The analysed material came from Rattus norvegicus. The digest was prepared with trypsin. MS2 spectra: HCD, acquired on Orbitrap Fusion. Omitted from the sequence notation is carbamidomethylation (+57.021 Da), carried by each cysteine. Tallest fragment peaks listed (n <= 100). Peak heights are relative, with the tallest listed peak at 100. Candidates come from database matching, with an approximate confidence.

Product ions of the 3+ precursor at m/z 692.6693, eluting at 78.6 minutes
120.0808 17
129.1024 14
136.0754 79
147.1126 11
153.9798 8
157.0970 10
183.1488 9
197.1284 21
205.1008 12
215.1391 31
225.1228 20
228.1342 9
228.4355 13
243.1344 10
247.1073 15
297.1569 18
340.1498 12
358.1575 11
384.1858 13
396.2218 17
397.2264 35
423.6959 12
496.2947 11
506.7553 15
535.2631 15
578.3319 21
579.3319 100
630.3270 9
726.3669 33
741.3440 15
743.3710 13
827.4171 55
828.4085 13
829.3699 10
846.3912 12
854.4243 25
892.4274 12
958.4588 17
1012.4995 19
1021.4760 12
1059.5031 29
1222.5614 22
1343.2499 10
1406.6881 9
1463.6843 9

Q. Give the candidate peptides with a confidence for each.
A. EIDPGTQLYTMTSSLEYK
P(correct): 0.99
Close rivals: none found

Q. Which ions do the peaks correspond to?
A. 147.1126 -> y1; 726.3669 -> y6; 827.4171 -> y7; 958.4588 -> y8; 1059.5031 -> y9; 1222.5614 -> y10; 1463.6843 -> y12; 243.1344 -> b2; 358.1575 -> b3; 741.3440 -> b7; 854.4243 -> b8; 129.1024 -> y1-H2O; 225.1228 -> b2-H2O; 340.1498 -> b3-H2O; 215.1391 -> a2; 384.1858 -> internal PGTQ; 136.0754 -> Y immonium

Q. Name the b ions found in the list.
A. b2, b3, b7 and b8.

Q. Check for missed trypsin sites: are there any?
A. No missed cleavages.

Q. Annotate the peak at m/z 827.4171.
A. Ion: y7. m/z: 827.4171. Corresponds to the last 7 residues (TSSLEYK), charge 1+.